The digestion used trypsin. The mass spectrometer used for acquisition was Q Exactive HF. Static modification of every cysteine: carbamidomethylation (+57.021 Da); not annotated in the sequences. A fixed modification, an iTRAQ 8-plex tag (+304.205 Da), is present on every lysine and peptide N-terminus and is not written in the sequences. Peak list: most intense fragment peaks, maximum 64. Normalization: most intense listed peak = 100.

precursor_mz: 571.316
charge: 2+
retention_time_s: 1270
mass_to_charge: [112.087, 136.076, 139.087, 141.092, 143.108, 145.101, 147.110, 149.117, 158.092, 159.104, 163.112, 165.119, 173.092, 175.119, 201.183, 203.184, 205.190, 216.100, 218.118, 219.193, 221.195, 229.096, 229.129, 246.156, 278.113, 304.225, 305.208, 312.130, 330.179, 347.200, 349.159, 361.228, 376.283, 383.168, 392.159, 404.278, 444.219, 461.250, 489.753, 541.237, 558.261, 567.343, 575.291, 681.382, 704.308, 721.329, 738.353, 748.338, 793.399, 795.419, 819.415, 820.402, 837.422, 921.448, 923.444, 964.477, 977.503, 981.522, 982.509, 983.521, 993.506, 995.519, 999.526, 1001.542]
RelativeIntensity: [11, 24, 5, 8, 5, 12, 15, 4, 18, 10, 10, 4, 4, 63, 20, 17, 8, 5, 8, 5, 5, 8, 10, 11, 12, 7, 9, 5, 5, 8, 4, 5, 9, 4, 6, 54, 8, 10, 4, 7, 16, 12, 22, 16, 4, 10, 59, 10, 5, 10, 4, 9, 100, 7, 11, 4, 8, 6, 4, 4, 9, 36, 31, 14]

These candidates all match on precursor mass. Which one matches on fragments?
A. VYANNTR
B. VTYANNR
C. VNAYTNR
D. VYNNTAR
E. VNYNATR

Candidate D: VYNNTAR. b and y ion matches: 5 for A, 3 for B, 3 for C, 10 for D and 7 for E.

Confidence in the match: 99%
What each peak is:
R-NH3 immonium	112.09
Y immonium	136.08
y1-NH3	158.09
internal-TA	173.09
y1	175.12
internal-NT	216.10
y2-NH3	229.13
y2	246.16
internal-YN	278.11
y3-NH3	330.18
y3	347.20
a1	376.28
internal-YNN	392.16
b1	404.28
y4-NH3	444.22
y4	461.25
y5-NH3	558.26
b2	567.34
y5	575.29
b3	681.38
y6-NH3	721.33
y6	738.35
b4	795.42